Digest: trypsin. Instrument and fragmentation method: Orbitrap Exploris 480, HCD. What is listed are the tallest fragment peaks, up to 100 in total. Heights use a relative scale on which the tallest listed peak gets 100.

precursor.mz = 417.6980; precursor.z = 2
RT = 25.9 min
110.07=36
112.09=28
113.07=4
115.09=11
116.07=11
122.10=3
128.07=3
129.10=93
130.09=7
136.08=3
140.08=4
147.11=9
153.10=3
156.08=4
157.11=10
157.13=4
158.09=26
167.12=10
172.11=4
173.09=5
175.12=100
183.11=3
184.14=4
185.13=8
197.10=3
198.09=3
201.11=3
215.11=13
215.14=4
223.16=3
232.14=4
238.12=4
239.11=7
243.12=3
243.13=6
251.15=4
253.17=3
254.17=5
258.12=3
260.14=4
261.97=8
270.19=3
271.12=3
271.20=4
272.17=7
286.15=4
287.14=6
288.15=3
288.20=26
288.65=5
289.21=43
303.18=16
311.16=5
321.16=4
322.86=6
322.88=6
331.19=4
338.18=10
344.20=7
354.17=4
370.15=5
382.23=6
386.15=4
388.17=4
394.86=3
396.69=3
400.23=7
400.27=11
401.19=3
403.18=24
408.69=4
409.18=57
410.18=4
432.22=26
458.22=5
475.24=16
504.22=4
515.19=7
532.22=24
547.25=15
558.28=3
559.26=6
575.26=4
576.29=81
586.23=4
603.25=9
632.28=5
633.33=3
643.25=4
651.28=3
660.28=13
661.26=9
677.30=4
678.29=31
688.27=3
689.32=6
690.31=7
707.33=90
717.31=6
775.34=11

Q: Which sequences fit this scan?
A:
* RMDEAGR	near certain

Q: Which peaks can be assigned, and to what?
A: y1 = 175.12; y2 = 232.14; y3 = 303.18; y4 = 432.22; y5 = 547.25; y6 = 678.29; b2 = 288.15; b3 = 403.18; b4 = 532.22; b5 = 603.25; b6 = 660.28; y1-H2O = 157.11; y1-NH3 = 158.09; y2-NH3 = 215.11; y3-NH3 = 286.15; y6-NH3 = 661.26; b2-NH3 = 271.12; b3-NH3 = 386.15; b4-NH3 = 515.19; b5-NH3 = 586.23; b6-NH3 = 643.25; a4 = 504.22; a5 = 575.26; a6 = 632.28; precursor-H2O 2+ = 408.69; precursor-NH3 2+ = 409.18; immonium R-NH3 = 112.09

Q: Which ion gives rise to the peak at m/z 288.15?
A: m/z 288.15 is assigned as b2, that is, the first 2 residues (RM), charge 1+.